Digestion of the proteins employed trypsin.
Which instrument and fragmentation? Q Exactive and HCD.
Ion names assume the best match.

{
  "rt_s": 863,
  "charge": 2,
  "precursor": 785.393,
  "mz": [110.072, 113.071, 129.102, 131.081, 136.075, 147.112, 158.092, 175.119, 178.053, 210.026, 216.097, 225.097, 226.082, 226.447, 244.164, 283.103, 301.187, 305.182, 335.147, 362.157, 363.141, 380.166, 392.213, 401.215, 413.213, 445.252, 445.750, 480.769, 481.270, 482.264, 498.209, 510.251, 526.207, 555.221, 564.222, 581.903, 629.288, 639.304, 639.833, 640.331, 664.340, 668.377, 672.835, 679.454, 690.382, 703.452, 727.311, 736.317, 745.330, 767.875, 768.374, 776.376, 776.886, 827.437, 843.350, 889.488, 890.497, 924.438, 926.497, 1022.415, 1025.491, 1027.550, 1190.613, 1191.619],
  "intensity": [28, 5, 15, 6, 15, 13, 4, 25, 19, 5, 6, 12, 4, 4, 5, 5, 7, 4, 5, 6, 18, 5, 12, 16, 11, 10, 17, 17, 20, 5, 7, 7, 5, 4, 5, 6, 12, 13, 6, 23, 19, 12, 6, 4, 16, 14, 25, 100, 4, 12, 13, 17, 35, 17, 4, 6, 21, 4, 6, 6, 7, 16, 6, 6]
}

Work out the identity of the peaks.
110.072 immonium H | 664.340 y12++ | 363.141 b3-NH3 | 827.437 y8 | 690.382 y7 | 1027.550 y10 | 129.102 y1-H2O | 136.075 immonium Y | 147.112 y1 | 392.213 y4 | 225.097 b2-H2O | 926.497 y9 | 1191.619 y11 isotope | 1190.613 y11 | 362.157 b3-H2O | 526.207 b4-NH3 | 380.166 b3 | 305.182 y3 | 226.082 b2-NH3

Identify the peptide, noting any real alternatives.
QNHYTVHGLQSGTK, almost certain

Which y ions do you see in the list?
y1, y3, y4, y7, y8, y9, y10, y11 and y12.

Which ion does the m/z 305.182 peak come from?
Ion y3 is the peak at m/z 305.182: the last 3 residues (GTK), charge 1+.

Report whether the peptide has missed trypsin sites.
No missed sites.

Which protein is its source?
E3 ubiquitin-protein ligase Midline-1 (MID1, O15344), residues 445 to 458.